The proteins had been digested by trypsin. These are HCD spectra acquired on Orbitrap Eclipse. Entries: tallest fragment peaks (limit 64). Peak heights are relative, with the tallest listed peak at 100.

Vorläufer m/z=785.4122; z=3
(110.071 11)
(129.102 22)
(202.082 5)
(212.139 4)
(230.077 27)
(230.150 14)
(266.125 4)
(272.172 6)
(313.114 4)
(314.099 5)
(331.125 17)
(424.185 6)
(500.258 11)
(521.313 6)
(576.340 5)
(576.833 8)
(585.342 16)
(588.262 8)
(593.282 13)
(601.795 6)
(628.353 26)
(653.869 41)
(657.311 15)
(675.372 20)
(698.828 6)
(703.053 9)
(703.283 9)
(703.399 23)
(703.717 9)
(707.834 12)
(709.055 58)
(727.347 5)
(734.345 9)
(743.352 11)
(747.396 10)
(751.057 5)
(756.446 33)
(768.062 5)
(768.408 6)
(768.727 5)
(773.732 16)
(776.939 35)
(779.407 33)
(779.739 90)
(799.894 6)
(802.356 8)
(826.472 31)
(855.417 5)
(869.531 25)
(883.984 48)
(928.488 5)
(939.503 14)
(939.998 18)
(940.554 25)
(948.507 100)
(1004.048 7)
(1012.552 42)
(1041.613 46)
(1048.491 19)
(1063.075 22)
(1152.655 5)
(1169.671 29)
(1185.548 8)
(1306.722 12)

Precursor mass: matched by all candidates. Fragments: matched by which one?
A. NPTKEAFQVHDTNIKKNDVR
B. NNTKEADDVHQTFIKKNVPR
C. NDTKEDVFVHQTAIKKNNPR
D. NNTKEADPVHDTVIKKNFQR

Option: C; peptide: NDTKEDVFVHQTAIKKNNPR. b and y ions with a match: 0 for A, 1 for B, 30 for C and 0 for D.

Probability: 99%
Labelled peaks: 948.507 [y16++], 779.739 [precursor-NH3+++], 709.055 [y18+++], 883.984 [y15++], 1041.613 [y9+], 1012.552 [y17++], 653.869 [y11++], 776.939 [y13++], 779.407 [precursor-H2O+++], 756.446 [y6+], 826.472 [y14++], 1169.671 [y10+], 230.077 [b2+], 628.353 [y5+], 869.531 [y7+], 703.399 [y12++], 1063.075 [y18++], 675.372 [y17+++], 1048.491 [b9+], 939.998 [y16-NH3++], 331.125 [b3+], 585.342 [y10++], 657.311 [b11++], 939.503 [y16-H2O++], 230.150 [int(TK)], 593.282 [b10++], 1306.722 [y11+], 707.834 [b12++], 743.352 [b13++], 110.071 [immonium H], 500.258 [y4+], 747.396 [y19+++], 703.283 [b6+], 734.345 [b13-H2O++], 576.833 [y10-NH3++], 1185.548 [b10+], 588.262 [b5+], 802.356 [b7+], 1004.048 [y17-NH3++], 521.313 [y9++], 272.172 [y2+], 799.894 [b14++], 698.828 [b12-H2O++], 314.099 [b3-NH3+], 855.417 [b15-NH3++], 202.082 [a2+], 576.340 [y10-H2O++], 1152.655 [y10-NH3+], 266.125 [int(HQ)], 313.114 [b3-H2O+], 212.139 [int(TK-H2O)]